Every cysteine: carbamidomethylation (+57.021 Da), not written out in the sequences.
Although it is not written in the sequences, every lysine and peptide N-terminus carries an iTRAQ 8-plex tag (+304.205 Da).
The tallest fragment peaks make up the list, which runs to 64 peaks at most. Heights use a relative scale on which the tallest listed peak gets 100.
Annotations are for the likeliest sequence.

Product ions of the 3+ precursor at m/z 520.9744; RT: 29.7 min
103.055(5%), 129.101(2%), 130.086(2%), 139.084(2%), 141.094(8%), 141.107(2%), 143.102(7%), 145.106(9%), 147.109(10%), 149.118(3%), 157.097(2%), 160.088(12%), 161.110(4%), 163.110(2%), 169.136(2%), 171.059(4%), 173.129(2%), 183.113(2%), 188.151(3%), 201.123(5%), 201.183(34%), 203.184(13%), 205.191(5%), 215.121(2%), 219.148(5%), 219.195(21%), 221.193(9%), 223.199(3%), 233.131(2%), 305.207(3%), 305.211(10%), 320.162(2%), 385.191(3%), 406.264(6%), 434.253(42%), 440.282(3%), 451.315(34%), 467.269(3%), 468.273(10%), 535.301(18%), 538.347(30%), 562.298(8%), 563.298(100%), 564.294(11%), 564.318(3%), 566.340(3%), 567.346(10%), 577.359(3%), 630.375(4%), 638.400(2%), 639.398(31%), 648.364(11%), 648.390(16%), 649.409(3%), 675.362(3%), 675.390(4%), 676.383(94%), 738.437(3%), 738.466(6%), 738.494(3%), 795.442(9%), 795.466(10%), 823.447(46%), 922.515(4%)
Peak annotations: 173.129: int(VT-CO), 183.113: int(VT-H2O), 201.123: int(VT), 305.211: intact tag, 406.264: a1, 434.253: b1, 451.315: y1, 535.301: a2, 538.347: y2, 563.298: b2, 639.398: y3, 648.390: a3, 676.383: b3, 738.466: y4, 823.447: b4, 922.515: b5
Possible peptides:
  EELFVTSK, probability 0.99
Intensity explained: 61%; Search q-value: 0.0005; Precursor neutral mass: 1559.901 Da

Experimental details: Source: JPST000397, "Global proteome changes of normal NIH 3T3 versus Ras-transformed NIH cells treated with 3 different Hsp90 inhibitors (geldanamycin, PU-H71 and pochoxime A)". Organism of origin: Mus musculus. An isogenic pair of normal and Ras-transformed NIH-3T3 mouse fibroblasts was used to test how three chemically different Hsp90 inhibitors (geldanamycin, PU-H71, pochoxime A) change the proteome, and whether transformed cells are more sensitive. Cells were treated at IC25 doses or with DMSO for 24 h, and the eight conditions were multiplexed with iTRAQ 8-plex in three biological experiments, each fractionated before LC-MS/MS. Peptides were generated by digestion with trypsin. Which instrument? TripleTOF 5600.